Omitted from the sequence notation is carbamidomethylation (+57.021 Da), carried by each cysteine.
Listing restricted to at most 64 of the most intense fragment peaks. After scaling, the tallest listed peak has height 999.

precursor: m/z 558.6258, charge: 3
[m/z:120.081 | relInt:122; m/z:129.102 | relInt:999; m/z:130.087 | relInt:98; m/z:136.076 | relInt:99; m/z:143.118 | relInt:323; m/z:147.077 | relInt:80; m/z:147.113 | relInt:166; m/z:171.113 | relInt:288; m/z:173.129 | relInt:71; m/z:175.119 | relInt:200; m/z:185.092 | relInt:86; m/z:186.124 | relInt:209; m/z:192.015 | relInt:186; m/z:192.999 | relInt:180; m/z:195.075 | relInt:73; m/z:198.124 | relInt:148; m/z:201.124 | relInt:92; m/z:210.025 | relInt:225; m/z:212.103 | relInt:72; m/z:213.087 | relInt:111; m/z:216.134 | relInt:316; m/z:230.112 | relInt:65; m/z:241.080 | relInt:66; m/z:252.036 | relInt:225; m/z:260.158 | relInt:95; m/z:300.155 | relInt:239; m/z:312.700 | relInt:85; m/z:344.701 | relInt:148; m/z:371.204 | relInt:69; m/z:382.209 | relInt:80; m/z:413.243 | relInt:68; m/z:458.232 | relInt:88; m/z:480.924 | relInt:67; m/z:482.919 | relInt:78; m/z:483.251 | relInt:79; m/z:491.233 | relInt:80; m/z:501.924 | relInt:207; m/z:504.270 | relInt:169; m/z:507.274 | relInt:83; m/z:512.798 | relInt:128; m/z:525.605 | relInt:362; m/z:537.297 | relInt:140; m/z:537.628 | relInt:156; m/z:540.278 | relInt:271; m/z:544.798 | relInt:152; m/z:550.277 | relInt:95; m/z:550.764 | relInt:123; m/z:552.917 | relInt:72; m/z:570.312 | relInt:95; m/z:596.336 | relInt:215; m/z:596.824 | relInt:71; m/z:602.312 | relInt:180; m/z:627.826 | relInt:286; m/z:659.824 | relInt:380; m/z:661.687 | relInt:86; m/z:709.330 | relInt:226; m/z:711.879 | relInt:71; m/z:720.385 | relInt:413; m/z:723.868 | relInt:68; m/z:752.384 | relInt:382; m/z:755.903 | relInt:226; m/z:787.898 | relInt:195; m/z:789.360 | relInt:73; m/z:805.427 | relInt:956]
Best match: VAGKDDITGEPLM(ox)RR (very strong, 99%)
Calculated mass: 1672.8567 Da
Matched intensity: 40%
Cleavages seen: 8 of 14
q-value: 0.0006
Protein match: Adenylate kinase (adenylate, D7FV44)
Taxon: Ectocarpus siliculosus
Observed mass: 1672.856 Da
Order not shown by the fragments: I7-E10, P11-R14
Peak annotations: 143.118 a2 | 171.113 b2 | 175.119 y1 | 312.700 y5-64^2 | 344.701 y5^2 | 482.919 y12^3 | 483.251 y12^3 isotope | 501.924 y13^3 | 512.798 y9-64^2 | 525.605 y14^3 | 537.297 precursor-64^3 | 537.628 precursor-64^3 isotope | 544.798 y9^2 | 570.312 y10-64^2 | 602.312 y10^2 | 627.826 y11-64^2 | 659.824 y11^2 | 720.385 y13-64^2 | 723.868 y12^2 | 752.384 y13^2 | 755.903 y14-64^2 | 787.898 y14^2

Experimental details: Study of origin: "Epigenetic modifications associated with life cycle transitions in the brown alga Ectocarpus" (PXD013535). Organism: Ectocarpus siliculosus. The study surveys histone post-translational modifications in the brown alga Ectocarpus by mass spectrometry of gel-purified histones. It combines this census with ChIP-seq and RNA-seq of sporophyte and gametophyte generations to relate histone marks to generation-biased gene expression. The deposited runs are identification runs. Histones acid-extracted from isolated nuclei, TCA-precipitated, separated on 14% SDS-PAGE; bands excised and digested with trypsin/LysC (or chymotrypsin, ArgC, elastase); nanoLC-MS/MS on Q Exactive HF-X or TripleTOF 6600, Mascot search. Recorded for this sample: strain: Ec32; material: histones from isolated nuclei; extract: acid-extracted histones, SDS-PAGE gel band, protease digest. The digestion used trypsin. The instrument was Q Exactive HF-X, and the fragmentation method was HCD.